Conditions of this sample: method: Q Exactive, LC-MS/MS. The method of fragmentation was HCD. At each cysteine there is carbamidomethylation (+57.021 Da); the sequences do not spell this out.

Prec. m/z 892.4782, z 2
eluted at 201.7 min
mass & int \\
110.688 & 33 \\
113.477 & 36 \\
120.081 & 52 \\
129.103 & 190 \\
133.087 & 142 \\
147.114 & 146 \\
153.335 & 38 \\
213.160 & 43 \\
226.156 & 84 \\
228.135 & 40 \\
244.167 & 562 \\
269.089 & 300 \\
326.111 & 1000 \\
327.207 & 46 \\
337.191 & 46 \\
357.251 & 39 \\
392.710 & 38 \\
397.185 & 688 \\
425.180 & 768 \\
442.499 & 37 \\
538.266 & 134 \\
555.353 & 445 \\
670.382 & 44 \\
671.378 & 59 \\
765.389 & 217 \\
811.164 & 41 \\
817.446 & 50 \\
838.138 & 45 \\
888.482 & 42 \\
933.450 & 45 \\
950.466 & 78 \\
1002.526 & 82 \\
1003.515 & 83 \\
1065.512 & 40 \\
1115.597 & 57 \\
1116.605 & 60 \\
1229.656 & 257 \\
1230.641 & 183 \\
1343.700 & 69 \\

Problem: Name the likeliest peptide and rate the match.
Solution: GNGGGVINLNAFDPTLPK
ID confidence: very likely

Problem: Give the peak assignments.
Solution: {"y1": 147.114, "y2": 244.167, "y3": 357.251, "y5": 555.353, "y6": 670.382, "y7": 817.446, "y8": 888.482, "y9": 1002.526, "y10": 1115.597, "y11": 1229.656, "y1-H2O": 129.103, "y2-H2O": 226.156, "b4-NH3": 269.089, "b5-NH3": 326.111, "b6-NH3": 425.180, "b7-NH3": 538.266, "b9-NH3": 765.389, "b11-NH3": 950.466, "internal VI": 213.160, "internal IN": 228.135, "Imm-F": 120.081, "y10 13C": 1116.605}

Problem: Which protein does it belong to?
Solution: Oxaloacetate tautomerase FAHD2B, mitochondrial (FAHD2B, Q6P2I3), residues 47 to 64; the same sequence is also encoded elsewhere (other genes: 1).